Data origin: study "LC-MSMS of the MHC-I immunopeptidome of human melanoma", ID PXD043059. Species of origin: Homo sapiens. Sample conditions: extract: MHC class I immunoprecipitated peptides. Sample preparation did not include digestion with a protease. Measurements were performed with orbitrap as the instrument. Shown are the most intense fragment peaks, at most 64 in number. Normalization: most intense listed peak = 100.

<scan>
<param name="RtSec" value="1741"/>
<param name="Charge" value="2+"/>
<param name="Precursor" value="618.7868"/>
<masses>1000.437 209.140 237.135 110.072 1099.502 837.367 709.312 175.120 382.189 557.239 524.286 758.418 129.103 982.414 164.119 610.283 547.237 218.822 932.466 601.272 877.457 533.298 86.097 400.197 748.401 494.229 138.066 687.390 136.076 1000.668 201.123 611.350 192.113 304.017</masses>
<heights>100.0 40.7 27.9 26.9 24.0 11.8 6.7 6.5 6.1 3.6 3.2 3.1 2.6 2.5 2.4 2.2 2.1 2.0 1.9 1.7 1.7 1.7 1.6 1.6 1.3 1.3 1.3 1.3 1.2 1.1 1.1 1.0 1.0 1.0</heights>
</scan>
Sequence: HVYQSQGMMR (firm, 99%)
PTMs: none
Chemical formula: C51H81N17O15S2
Share of listed intensity explained: 87%
Backbone bonds with an ion: 6 of 9
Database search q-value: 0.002
From protein: Superkiller complex protein 3 (SKIC3, Q6PGP7)
Observed mass: 1235.559 Da
Order not fixed by the main ion series: S5-Q6, G7-M9
Fragment matches: 1000.437 -> y8, 209.140 -> a2, 237.135 -> b2, 110.072 -> Imm-H, 1099.502 -> y9, 837.367 -> y7, 709.312 -> y6, 175.120 -> y1, 382.189 -> b3-H2O, 982.414 -> y8-H2O, 400.197 -> b3, 494.229 -> y4, 136.076 -> Imm-Y